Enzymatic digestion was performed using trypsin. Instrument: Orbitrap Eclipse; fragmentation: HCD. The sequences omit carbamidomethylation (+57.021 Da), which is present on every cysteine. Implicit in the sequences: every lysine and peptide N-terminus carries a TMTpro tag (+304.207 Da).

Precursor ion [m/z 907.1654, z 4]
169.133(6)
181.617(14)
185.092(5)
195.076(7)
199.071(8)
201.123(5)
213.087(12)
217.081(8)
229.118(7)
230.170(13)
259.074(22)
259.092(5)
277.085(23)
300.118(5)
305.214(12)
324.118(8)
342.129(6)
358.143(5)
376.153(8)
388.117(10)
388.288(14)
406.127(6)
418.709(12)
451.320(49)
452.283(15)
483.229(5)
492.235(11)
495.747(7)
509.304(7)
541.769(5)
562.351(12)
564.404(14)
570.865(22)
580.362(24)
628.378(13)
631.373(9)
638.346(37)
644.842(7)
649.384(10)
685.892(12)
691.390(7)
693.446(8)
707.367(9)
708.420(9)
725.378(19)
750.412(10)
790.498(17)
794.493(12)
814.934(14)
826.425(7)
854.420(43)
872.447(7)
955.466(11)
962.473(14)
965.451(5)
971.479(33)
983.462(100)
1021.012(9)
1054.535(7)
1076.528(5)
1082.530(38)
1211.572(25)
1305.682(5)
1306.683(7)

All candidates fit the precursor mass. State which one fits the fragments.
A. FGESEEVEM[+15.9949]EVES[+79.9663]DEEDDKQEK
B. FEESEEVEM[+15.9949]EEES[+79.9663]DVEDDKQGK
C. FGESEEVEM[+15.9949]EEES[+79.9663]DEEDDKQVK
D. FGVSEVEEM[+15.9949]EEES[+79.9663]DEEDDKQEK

A - FGESEEVEM[+15.9949]EVES[+79.9663]DEEDDKQEK. How many b and y ions does each candidate match? 17 for A, 2 for B, 9 for C and 11 for D.

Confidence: 99%
Annotated peaks: 199.071 -> int. ES-H2O, 201.123 -> int. EV-CO, 217.081 -> int. ES, 229.118 -> int. EV, 259.074 -> int. EM[+15.9949]-H2O, 259.092 -> int. EE, 277.085 -> int. EM[+15.9949], 305.214 -> cleaved tag, 358.143 -> int. VEM[+15.9949]-H2O, 376.153 -> int. VEM[+15.9949], 388.117 -> int. EM[+15.9949]E-H2O, 406.127 -> int. EM[+15.9949]E, 451.320 -> y1, 452.283 -> b1, 509.304 -> b2, 562.351 -> y2-H2O, 570.865 -> y4++, 580.362 -> y2, 628.378 -> y5++, 638.346 -> b3, 685.892 -> y6++, 691.390 -> y3-NH3, 707.367 -> b4-H2O, 708.420 -> y3, 725.378 -> b4, 750.412 -> y7++, 814.934 -> y8++, 826.425 -> a5, 854.420 -> b5, 872.447 -> y9++, 955.466 -> a6, 965.451 -> b6-H2O, 971.479 -> y11-H3PO4++, 983.462 -> b6, 1021.012 -> y12-H3PO4++, 1054.535 -> a7, 1082.530 -> b7, 1211.572 -> b8